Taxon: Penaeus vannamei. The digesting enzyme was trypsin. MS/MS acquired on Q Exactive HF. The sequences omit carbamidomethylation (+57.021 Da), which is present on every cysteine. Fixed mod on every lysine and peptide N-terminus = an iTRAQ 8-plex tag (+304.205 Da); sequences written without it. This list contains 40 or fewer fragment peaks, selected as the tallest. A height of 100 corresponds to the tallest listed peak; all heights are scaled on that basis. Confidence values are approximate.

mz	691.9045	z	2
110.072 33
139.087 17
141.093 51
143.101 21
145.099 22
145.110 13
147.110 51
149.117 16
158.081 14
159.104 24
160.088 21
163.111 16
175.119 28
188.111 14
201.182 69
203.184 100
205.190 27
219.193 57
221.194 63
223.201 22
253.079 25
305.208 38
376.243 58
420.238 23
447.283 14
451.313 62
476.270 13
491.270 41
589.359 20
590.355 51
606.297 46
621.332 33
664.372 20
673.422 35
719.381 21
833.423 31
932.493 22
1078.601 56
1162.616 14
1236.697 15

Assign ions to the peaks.
305.208 (tag ion), 376.243 (b1), 451.313 (y1), 491.270 (b2), 606.297 (b3), 719.381 (b4), 833.423 (b5), 932.493 (b6)

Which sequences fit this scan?
ADDLNVK - 0.99

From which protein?
Alpha glucosidase (glu, Q9NFY8), residues 906 to 912 (other genes whose proteins hold it: 1).